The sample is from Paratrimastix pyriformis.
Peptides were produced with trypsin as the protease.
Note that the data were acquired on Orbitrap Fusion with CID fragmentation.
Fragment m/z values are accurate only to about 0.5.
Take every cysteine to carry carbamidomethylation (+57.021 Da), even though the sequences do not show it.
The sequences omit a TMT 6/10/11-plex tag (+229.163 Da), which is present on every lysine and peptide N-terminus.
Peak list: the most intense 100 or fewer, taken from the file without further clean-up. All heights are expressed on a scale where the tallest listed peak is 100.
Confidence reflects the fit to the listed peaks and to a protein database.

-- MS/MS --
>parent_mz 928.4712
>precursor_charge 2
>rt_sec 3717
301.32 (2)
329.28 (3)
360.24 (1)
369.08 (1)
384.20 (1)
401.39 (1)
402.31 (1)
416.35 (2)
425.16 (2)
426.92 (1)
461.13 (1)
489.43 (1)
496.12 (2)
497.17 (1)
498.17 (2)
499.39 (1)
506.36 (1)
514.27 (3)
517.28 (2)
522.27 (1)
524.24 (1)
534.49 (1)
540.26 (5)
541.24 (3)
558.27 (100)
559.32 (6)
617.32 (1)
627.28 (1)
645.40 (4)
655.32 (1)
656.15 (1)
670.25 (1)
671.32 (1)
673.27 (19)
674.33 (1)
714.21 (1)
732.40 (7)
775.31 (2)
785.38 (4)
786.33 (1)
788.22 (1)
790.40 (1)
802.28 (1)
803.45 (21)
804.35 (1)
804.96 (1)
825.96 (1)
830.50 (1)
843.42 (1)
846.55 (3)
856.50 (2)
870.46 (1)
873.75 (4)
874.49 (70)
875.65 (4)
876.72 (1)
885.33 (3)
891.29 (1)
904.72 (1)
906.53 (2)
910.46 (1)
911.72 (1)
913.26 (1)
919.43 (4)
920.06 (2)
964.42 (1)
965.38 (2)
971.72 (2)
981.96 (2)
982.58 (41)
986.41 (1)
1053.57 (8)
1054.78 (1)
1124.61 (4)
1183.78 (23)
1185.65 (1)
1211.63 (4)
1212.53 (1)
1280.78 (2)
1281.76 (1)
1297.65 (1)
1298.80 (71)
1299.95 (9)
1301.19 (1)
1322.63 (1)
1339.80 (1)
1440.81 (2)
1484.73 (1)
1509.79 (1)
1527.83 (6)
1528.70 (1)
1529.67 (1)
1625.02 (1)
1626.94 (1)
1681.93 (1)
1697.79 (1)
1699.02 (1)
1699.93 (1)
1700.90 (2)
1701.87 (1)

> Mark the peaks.
558.27 → y6
673.27 → y7 +D
885.33 → y9 +PD
982.58 → y10 +P
1053.57 → y11 +A
1124.61 → y12 +A
1211.63 → y13 +S
1527.83 → y16 +STQ
329.28 → b1 +V
517.28 → b3 +ST
645.40 → b4 +Q
732.40 → b5 +S
803.45 → b6 +A
874.49 → b7 +A
971.72 → b8 +P
1183.78 → b10 +PD
1298.80 → b11 +D
540.26 → y6-H2O
785.38 → b6-H2O
846.55 → a7
919.43 → parent-H2O^2
559.32 → y6 M+1
674.33 → y7 M+1
786.33 → b6-H2O M+1
804.35 → b6 M+1
875.65 → b7 M+1
1212.53 → y13 M+1
1299.95 → b11 M+1
1528.70 → y16 M+1

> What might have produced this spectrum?
VSTQSAAPPDDPTAGGR (99%)

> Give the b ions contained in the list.
b1, b3, b4, b5, b6, b7, b8, b10 and b11.

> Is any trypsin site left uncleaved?
No.

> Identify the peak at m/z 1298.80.
For m/z 1298.80, the assignment is b11: the first 11 residues (VSTQSAAPPDD), charge 1+.

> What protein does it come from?
Adaptor protein complex 4 (AP-4) (PAPYR_6180, A0ABQ8UIF9), residues 476 to 492.